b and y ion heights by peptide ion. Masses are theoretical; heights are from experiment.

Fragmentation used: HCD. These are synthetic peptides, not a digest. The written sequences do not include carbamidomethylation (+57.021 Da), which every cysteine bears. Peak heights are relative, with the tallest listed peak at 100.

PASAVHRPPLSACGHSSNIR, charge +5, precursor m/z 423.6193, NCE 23
<peaks>
[169.0972, 7] <b2+>
[175.1190, 8] <y1+>
[256.1292, 4] <b3+>
[272.8207, 10] <b8+++>
[282.1505, 5] <b6++>
[288.2030, 3] <y2+>
[305.1716, 11] <b9+++>
[327.1663, 20] <b4+>
[334.4909, 4] <y9+++>
[342.8663, 71] <b10+++>
[357.1881, 8] <y6++>
[360.2010, 6] <b7++>
[363.5016, 7] <y10+++>
[371.8770, 22] <b11+++>
[385.6988, 30] <y7++>
[395.5560, 6] <b12+++>
[408.7274, 11] <b8++>
[426.2347, 7] <b5+>
[457.2538, 6] <b9++>
[465.7141, 33] <y8++>
[465.8981, 7] <y13+++>
[489.2780, 13] <y4+>
[501.2327, 40] <y9++>
[513.7958, 14] <b10++>
[517.9318, 22] <y14+++>
[544.7487, 100] <y10++>
[557.3118, 11] <b11++>
[563.6181, 54] <y15+++>
[576.3100, 38] <y5+>
[596.6409, 5] <y16+++>
[698.3435, 4] <y13++>
</peaks>

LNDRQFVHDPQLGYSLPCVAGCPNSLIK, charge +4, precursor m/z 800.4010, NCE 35
<peaks>
[147.1128, 19] <y1+>
[228.1343, 6] <b2+>
[260.1969, 11] <y2+>
[343.1612, 3] <b3+>
[373.2809, 7] <y3+>
[416.2233, 4] <y7++>
[460.3130, 12] <y4+>
[499.2623, 4] <b4+>
[505.7620, 6] <b8++>
[563.2755, 66] <b9++>
[590.9568, 5] <b15+++>
[611.8018, 12] <b10++>
[627.3209, 7] <b5+>
[658.3285, 14] <y12++>
[671.4086, 66] <y6+>
[675.8311, 87] <b11++>
[732.3731, 33] <b12++>
[760.8839, 51] <b13++>
[774.3893, 13] <b6+>
[831.4393, 15] <y7+>
[842.4155, 23] <b14++>
[868.4290, 7] <y16++>
[873.4577, 43] <b7+>
[885.9315, 33] <b15++>
[888.4608, 54] <y8+>
[942.4736, 13] <b16++>
[959.4979, 49] <y9+>
[1010.5167, 36] <b8+>
[1058.5663, 20] <y10+>
[1125.5436, 100] <b9+>
[1218.5969, 9] <y11+>
[1315.6497, 13] <y12+>
</peaks>

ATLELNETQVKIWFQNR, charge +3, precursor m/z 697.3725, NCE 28
<peaks>
[173.0921, 23] <b2+>
[175.1190, 6] <y1+>
[286.1761, 4] <b3+>
[289.1619, 4] <y2+>
[415.2187, 17] <b4+>
[417.2205, 7] <y3+>
[496.2773, 8] <y7++>
[528.3028, 5] <b5+>
[564.2889, 12] <y4+>
[609.8408, 4] <y9++>
[660.3646, 23] <y10++>
[724.8859, 12] <y11++>
[750.3682, 23] <y5+>
[781.9073, 74] <y12++>
[838.4493, 87] <y13++>
[863.4523, 17] <y6+>
[902.9706, 100] <y14++>
[959.5127, 58] <y15++>
[991.5472, 12] <y7+>
[1218.6742, 3] <y9+>
</peaks>

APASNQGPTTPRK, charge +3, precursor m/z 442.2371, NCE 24
<peaks>
[169.0972, 18] <b2+>
[350.2110, 20] <y6++>
[378.7218, 7] <y7++>
[400.2667, 13] <y3+>
[543.2885, 30] <y10++>
[569.2678, 6] <b6+>
[578.8071, 100] <y11++>
[627.3335, 30] <y12++>
[699.4148, 20] <y6+>
[756.4363, 15] <y7+>
</peaks>

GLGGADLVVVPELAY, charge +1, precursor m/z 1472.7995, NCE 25
<peaks>
[356.1928, 1] <b5+>
[366.2024, 1] <y3+>
[471.2198, 2] <b6+>
[584.3038, 4] <b7+>
[592.2977, 19] <y5+>
[683.3723, 16] <b8+>
[691.3661, 16] <y6+>
[782.4407, 38] <b9+>
[790.4345, 6] <y7+>
[881.5091, 100] <b10+>
[889.5029, 2] <y8+>
[978.5618, 1] <b11+>
[1002.5870, 1] <y9+>
[1107.6045, 3] <b12+>
[1117.6140, 1] <y10+>
[1188.6511, 1] <y11+>
[1220.6885, 9] <b13+>
[1291.7256, 9] <b14+>
[1302.6940, 1] <y13+>
</peaks>

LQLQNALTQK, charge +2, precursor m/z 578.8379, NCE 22
<peaks>
[147.1128, 6] <y1+>
[242.1499, 100] <b2+>
[275.1714, 5] <y2+>
[355.2340, 16] <b3+>
[376.2191, 20] <y3+>
[401.7245, 1] <y7++>
[458.2665, 9] <y8++>
[483.2926, 5] <b4+>
[489.3031, 8] <y4+>
[522.2958, 14] <y9++>
[560.3402, 5] <y5+>
[597.3355, 2] <b5+>
[668.3726, 3] <b6+>
[674.3832, 13] <y6+>
[781.4567, 3] <b7+>
[802.4418, 17] <y7+>
[882.5043, 1] <b8+>
[915.5258, 55] <y8+>
[1010.5629, 1] <b9+>
[1043.5844, 1] <y9+>
</peaks>

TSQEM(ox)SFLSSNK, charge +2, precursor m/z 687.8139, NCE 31
<peaks>
[147.1128, 45] <y1+>
[189.0870, 26] <b2+>
[261.1557, 27] <y2+>
[348.1878, 25] <y3+>
[348.1898, 25] <y6++>
[435.2198, 100] <y4+>
[446.1881, 14] <b4+>
[548.3038, 27] <y5+>
[593.7740, 14] <y10++>
[695.3723, 25] <y6+>
[782.4043, 42] <y7+>
[929.4397, 32] <y8+>
[1058.4823, 54] <y9+>
</peaks>

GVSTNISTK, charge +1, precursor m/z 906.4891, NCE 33
<peaks>
[147.1128, 14] <y1+>
[157.0972, 12] <b2+>
[244.1292, 16] <b3+>
[248.1605, 17] <y2+>
[335.1925, 100] <y3+>
[345.1768, 9] <b4+>
[448.2766, 53] <y4+>
[459.2198, 26] <b5+>
[562.3195, 37] <y5+>
[572.3038, 40] <b6+>
[659.3359, 10] <b7+>
[663.3672, 28] <y6+>
[750.3992, 47] <y7+>
[760.3835, 5] <b8+>
[849.4677, 2] <y8+>
</peaks>

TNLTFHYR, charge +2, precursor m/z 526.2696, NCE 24
<peaks>
[175.1190, 8] <y1+>
[216.0979, 100] <b2+>
[311.6584, 2] <y4++>
[329.1819, 27] <b3+>
[338.1823, 18] <y2+>
[362.1823, 5] <y5++>
[418.7243, 45] <y6++>
[430.2296, 11] <b4+>
[475.2412, 28] <y3+>
[475.7458, 30] <y7++>
[577.2980, 2] <b5+>
[622.3096, 49] <y4+>
[714.3569, 6] <b6+>
[723.3573, 84] <y5+>
[836.4413, 49] <y6+>
[877.4203, 3] <b7+>
[950.4843, 3] <y7+>
</peaks>

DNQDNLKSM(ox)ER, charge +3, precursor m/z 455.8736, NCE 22
<peaks>
[230.0771, 21] <b2+>
[269.6181, 5] <y4++>
[333.6656, 20] <y5++>
[390.2076, 9] <y6++>
[447.2291, 26] <y7++>
[504.7426, 67] <y8++>
[538.2290, 22] <y4+>
[568.7719, 100] <y9++>
[625.7933, 11] <y10++>
</peaks>

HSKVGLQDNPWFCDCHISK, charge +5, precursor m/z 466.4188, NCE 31
<peaks>
[147.1128, 69] <y1+>
[225.0982, 22] <b2+>
[234.1448, 74] <y2+>
[311.6872, 12] <b6++>
[322.6629, 21] <y5++>
[347.2289, 20] <y3+>
[375.7165, 15] <b7++>
[380.1763, 6] <y6++>
[433.2299, 76] <b8++>
[450.5304, 20] <y10+++>
[452.2616, 4] <b4+>
[460.1917, 83] <y7++>
[484.2878, 17] <y4+>
[490.2514, 100] <b9++>
[533.7259, 86] <y8++>
[538.7778, 24] <b10++>
[622.3671, 7] <b6+>
[626.7655, 8] <y9++>
[644.3185, 35] <y5+>
[759.3454, 73] <y6+>
[919.3760, 56] <y7+>
[1066.4445, 6] <y8+>
</peaks>

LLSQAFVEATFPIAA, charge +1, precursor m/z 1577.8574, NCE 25
<peaks>
[442.2660, 24] <b4+>
[690.3821, 4] <y7+>
[819.4247, 12] <y8+>
[888.4825, 44] <b8+>
[918.4931, 13] <y9+>
[1136.5986, 100] <y11+>
[1417.7726, 23] <b13+>
[1488.8097, 34] <b14+>
</peaks>

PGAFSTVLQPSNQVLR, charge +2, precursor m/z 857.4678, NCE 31
<peaks>
[155.0815, 11] <b2+>
[175.1190, 5] <y1+>
[226.1186, 30] <b3+>
[288.2030, 3] <y2+>
[373.1870, 20] <b4+>
[387.2714, 3] <y3+>
[460.2191, 9] <b5+>
[515.3300, 2] <y4+>
[561.2667, 6] <b6+>
[629.3729, 2] <y5+>
[660.3351, 10] <b7+>
[716.4050, 4] <y6+>
[773.4192, 8] <b8+>
[813.4577, 100] <y7+>
[901.4778, 9] <b9+>
[941.5163, 41] <y8+>
[1054.6003, 61] <y9+>
[1153.6688, 24] <y10+>
[1254.7164, 18] <y11+>
[1341.7485, 19] <y12+>
[1488.8169, 4] <y13+>
[1559.8540, 1] <y14+>
</peaks>

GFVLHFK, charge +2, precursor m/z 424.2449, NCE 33
<peaks>
[147.1128, 27] <y1+>
[205.0972, 49] <b2+>
[294.1812, 50] <y2+>
[304.1656, 11] <b3+>
[322.2000, 10] <y5++>
[395.7342, 14] <y6++>
[431.2401, 63] <y3+>
[544.3242, 68] <y4+>
[643.3926, 100] <y5+>
</peaks>